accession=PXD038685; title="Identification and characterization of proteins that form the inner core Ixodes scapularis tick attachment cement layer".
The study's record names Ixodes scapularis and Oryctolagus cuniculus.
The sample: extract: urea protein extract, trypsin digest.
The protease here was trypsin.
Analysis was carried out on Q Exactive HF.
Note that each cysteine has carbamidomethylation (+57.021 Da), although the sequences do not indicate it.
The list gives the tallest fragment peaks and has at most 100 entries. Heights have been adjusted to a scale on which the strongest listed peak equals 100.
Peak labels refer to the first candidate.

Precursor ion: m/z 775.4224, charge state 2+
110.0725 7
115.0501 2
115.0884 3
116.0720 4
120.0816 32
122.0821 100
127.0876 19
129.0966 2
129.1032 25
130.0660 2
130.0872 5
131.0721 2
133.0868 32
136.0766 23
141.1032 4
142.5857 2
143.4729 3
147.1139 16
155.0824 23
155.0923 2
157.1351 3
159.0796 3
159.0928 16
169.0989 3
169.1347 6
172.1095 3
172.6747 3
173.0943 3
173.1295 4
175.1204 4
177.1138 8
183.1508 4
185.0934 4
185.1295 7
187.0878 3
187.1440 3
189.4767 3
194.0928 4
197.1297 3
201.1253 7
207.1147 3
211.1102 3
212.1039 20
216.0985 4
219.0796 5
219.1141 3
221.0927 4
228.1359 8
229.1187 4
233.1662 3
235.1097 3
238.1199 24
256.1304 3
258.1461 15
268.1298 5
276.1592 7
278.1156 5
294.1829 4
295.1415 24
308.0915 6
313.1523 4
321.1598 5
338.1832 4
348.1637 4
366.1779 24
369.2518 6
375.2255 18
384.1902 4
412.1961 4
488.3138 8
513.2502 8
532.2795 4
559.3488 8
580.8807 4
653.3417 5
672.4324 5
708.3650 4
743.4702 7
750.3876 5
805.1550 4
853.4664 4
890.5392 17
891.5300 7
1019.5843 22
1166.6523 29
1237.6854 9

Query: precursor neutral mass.
From (m/z − 1.00728) × 2 we get 1548.830 Da.

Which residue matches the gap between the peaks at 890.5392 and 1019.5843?
For a gap of 129.0451, the match is glutamate (E), with residue mass 129.0426.

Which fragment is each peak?
imm. F	120.0816
a2	127.0876
y1-H2O	129.1032
y1-NH3	130.0872
y1	147.1139
b2	155.0824
int. AL-CO	157.1351
int. TA	173.0943
int. AL	185.1295
b3-H2O	194.0928
int. VE-CO	201.1253
int. VE-H2O	211.1102
b3	212.1039
int. AF	219.1141
int. VE	229.1187
int. PGT-H2O	238.1199
int. PGT	256.1304
y2-H2O	258.1461
y2	276.1592
b4-H2O	295.1415
b4	313.1523
b5-H2O	366.1779
int. ALAI	369.2518
y3	375.2255
b5	384.1902
y4	488.3138
b6-H2O	513.2502
y5	559.3488
y6	672.4324
y7	743.4702
y8	890.5392
y9	1019.5843
y10	1166.6523
y11	1237.6854

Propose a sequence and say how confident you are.
GPGTAFEFALAIVEK
Assignment confidence: confident

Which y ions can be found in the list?
y1, y2, y3, y4, y5, y6, y7, y8, y9, y10 and y11.

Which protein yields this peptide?
Putative transcriptional regulator dj-1 (A0A4D5RTS9, Ixodes scapularis), residues 112 to 126; number of other genes with the same peptide: 1.

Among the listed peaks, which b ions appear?
b2, b3, b4 and b5.